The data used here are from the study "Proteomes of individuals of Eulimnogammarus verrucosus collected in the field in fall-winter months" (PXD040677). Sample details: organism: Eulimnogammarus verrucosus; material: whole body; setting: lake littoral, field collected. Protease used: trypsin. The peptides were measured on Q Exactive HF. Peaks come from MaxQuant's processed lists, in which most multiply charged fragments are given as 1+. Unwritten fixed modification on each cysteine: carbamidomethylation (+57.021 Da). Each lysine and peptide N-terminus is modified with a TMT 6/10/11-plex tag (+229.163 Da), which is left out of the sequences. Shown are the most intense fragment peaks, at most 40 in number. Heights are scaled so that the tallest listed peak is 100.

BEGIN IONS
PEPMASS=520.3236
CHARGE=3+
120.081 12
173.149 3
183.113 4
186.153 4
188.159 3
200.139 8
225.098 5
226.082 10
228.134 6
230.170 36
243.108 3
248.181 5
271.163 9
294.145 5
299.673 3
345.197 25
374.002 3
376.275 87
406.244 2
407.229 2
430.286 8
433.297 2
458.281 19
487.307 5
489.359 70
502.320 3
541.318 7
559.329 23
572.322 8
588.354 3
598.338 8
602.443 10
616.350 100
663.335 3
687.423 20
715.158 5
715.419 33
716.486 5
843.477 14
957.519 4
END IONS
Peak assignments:
y1	376.275
y2	489.359
y3	602.443
y4	716.486
b1	345.197
b2	458.281
b3	559.329
b4	616.350
b5	715.419
b6	843.477
b7	957.519
b3-H2O	541.318
b4-H2O	598.338
a2	430.286
a4	588.354
a5	687.423
internal-VQ-CO	200.139
internal-VQ	228.134
internal-QN	243.108
whole tag	230.170
Interpretation: DLTGVQNLIK
Probability correct: 0.75
Observed mass: 1557.949 Da